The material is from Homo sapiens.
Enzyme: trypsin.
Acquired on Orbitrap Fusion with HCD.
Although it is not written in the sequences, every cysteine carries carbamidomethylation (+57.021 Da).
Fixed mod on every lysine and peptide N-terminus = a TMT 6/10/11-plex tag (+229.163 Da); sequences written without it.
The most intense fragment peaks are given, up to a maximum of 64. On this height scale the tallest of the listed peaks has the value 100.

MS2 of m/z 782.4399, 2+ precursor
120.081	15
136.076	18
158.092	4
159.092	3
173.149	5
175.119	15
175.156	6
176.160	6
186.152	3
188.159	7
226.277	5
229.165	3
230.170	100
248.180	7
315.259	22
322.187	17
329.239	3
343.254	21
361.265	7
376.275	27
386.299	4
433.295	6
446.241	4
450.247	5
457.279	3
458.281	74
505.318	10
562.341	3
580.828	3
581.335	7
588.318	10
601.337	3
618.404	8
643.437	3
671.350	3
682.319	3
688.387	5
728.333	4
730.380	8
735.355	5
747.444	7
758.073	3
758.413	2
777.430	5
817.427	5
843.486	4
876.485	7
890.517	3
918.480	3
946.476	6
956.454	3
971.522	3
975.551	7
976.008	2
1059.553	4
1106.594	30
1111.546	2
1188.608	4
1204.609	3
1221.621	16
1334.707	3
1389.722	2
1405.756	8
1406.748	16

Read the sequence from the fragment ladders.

Taking the precursor at m/z 782.4399 with its charge of 2+, we get a neutral mass of 1562.865 Da.

With water plus a proton (19.018) as the starting point, the y ladder from the C-terminus reads:
y1 376.275: +357.257 = K(+229.16)
y2 505.318: +129.043 = E
y3 618.404: +113.086 = L/I
y4 747.444: +129.040 = E
y5 876.485: +129.041 = E
y6 975.551: +99.066 = V
y7 1106.594: +131.043 = M
y8 1221.621: +115.027 = a gap consistent with D
MH+ - last y ion: 342.25 = L/I with the terminal +229.16

We read the b series from the N-terminus, starting from a proton (1.007):
b1 343.254: +342.247 = L/I with the terminal +229.16
b2 458.281: +115.027 = a gap consistent with D
b4 688.387: +230.106 = maybe E + T, or M + V; order not shown
b5 817.427: +129.040 = E
b6 946.476: +129.049 = E
b7 1059.553: +113.077 = L/I
b8 1188.608: +129.055 = E
Whole peptide (MH+, less water) minus the last b ion: 357.25 = K(+229.16)

Combined: L{115.027}MVEELEK. These steps give only the mass of each gap. Each L may be isoleucine.

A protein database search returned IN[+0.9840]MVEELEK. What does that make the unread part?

N[+0.9840] accounts for the 115.027 gap (calc. 115.027).
Total: 1562.863 Da calculated, 1562.865 Da from the precursor.

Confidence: near certain, 99%
Labelled peaks: 230.17 intact tag; 458.28 b2; 1106.59 y7; 376.28 y1; 315.26 a1; 343.25 b1; 1221.62 y8; 505.32 y2; 618.40 y3; 747.44 y4; 876.49 y5; 975.55 y6; 946.48 b6; 817.43 b5; 688.39 b4; 1059.55 b7; 1188.61 b8; 1204.61 y8-NH3; 918.48 a6